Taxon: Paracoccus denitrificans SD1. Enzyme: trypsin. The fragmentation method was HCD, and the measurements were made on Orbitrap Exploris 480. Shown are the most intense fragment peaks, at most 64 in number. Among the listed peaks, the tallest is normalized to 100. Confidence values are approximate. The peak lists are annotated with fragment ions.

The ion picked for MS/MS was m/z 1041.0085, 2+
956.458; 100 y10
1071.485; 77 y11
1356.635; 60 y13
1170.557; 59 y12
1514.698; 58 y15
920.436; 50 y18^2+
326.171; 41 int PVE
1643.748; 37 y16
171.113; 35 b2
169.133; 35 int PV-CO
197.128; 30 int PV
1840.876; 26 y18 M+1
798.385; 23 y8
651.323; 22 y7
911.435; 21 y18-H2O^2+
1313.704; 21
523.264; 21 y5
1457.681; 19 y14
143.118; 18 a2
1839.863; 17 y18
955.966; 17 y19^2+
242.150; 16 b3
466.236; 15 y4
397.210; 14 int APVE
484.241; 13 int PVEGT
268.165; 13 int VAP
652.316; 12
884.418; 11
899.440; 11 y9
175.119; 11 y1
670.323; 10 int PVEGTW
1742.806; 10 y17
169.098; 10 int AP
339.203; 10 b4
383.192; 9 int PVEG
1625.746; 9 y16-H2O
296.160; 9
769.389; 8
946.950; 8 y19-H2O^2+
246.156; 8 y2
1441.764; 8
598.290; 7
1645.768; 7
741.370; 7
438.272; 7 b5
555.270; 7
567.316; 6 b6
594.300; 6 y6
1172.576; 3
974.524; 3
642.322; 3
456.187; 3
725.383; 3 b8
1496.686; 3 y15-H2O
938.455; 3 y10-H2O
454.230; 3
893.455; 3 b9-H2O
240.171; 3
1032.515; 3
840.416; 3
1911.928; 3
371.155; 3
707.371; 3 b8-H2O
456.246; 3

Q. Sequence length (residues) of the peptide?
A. Number of residues: 21.

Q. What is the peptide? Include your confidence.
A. AVAPVEGTWVDGTFGAGGYAR
ID confidence: 99%

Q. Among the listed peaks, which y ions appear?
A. y1, y2, y4, y5, y6, y7, y8, y9, y10, y11, y12, y13, y14, y15, y16, y17, y18 and y19.